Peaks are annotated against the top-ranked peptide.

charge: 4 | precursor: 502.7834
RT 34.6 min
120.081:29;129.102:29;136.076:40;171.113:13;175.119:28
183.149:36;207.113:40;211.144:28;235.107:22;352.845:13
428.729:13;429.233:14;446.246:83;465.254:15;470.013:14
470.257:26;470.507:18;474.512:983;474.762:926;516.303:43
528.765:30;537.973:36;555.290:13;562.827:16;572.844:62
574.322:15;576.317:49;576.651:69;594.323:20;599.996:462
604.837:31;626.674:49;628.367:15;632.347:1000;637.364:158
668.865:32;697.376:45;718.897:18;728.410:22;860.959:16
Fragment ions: 175.119 y1, 562.827 y9++, 728.410 y12++, 537.973 y13+++, 576.317 y14+++, 599.996 y15+++, 632.347 y16+++, 474.512 y16++++, 211.144 b2, 183.149 a2, 120.081 immonium F, 474.762 y16++++ iso1, 576.651 y14+++ iso1
Best match: LPADRPSFTSIHRILER [90%]
Order not fixed by the main ion series: P6-F8, T9-E16

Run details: Experimental condition: run type: standard. MS/MS fragmentation: HCD. Source: synthetic peptides.